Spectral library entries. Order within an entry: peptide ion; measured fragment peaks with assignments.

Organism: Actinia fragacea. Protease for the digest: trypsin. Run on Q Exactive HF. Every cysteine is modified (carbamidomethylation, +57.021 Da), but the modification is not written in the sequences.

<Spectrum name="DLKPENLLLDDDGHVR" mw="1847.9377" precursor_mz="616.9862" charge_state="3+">
<mz_values>101.071 102.055 104.053 110.071 120.081 129.102 133.043 136.075 143.117 147.112 159.091 173.128 175.118 185.128 186.123 187.107 199.180 201.123 227.102 228.134 229.117 341.145 454.227 468.265 582.321 583.292 691.342 695.405 697.348 698.312 790.409 810.433 813.344 861.509 926.428 1033.495 1039.513 1090.526 1091.530 1120.526</mz_values>
<intensity_values>9 10 8 10 22 100 14 27 10 18 9 13 22 9 15 9 13 31 9 14 10 16 16 32 11 19 13 10 36 27 9 40 72 10 75 10 20 10 22 12</intensity_values>
<annotation>"" "imm(E)" "" "imm(H)" "" "" "" "" "" "" "" "" "y_1" "" "" "" "" "a_2" "PE internal" "NL internal" "b_2" "PEN internal" "PENL internal" "y_4" "" "y_5" "b_12^2+" "" "b_6" "y_6" "" "b_7" "y_7" "" "y_8" "" "y_9" "" "" ""</annotation>
</Spectrum>
Posterior probability: 0.99